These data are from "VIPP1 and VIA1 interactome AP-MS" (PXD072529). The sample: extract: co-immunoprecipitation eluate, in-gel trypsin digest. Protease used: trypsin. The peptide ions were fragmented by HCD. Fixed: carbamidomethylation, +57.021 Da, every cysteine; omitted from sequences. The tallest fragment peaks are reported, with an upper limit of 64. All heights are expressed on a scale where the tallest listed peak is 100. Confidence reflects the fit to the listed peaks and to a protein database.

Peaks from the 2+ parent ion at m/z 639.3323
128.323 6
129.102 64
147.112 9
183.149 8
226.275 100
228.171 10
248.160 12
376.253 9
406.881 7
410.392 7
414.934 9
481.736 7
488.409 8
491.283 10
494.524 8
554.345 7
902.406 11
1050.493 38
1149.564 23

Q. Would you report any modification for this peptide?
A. Nope.

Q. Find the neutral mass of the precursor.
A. By the relation M = (m/z − 1.00728) × 2, M is 1276.650 Da.

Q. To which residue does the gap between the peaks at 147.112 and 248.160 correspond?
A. gap=101.048; residue=threonine (T); residue mass=101.048

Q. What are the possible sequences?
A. KVSELDDDKTK
Conf.: confident, 99%
Runners-up: nothing close

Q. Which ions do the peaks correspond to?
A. 147.112 y1+, 248.160 y2+, 376.253 y3+, 491.283 y4+, 1050.493 y9+, 1149.564 y10+, 228.171 b2+, 902.406 b8+, 129.102 y1-H2O+